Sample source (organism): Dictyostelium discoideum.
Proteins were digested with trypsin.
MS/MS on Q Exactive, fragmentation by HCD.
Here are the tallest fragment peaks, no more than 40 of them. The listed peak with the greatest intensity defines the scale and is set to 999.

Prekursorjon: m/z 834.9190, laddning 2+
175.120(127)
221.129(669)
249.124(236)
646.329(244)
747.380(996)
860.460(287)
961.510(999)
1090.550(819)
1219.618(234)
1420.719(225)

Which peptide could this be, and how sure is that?
TFTTQETITNAQSAR, 0.99

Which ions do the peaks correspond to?
- 961.510: y9
- 747.380: y7
- 1090.550: y10
- 221.129: a2
- 860.460: y8
- 646.329: y6
- 249.124: b2
- 1420.719: y13
- 175.120: y1